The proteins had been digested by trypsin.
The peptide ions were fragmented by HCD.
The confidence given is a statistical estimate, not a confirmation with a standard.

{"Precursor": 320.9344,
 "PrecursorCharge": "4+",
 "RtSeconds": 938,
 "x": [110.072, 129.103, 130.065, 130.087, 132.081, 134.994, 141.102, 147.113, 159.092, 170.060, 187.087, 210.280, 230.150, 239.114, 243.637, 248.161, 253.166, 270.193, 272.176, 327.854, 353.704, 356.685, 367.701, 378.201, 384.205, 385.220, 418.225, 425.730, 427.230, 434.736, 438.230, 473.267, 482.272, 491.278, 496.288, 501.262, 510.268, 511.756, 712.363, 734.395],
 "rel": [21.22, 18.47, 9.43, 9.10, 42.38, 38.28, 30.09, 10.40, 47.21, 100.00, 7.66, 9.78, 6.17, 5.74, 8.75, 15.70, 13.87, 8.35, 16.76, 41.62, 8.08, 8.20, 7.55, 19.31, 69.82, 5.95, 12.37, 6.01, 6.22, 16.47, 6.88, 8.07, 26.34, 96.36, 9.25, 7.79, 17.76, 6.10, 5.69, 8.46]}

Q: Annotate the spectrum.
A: 147.113 is y1 +K; 248.161 is y2 +T; 385.220 is y3 +H; 243.637 is y4++ +T; 712.363 is y6 +PE; 356.685 is y6++; 434.736 is y7++ +R; 491.278 is y8++ +L; 327.854 is y8+++; 129.103 is y1-H2O; 130.087 is y1-NH3; 230.150 is y2-H2O; 425.730 is y7-H2O++; 482.272 is y8-H2O++; 272.176 is a2; 239.114 is int(TH); 270.193 is int(LR); 496.288 is int(LRPE); 110.072 is H immonium; 159.092 is W immonium

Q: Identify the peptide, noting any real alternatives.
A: {"LWLRPETHTK": "99%"}

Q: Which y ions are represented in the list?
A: y1, y2, y3, y4, y6, y7 and y8.

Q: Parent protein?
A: Zinc finger protein 24 (ZNF24, P17028), residues 79 to 88.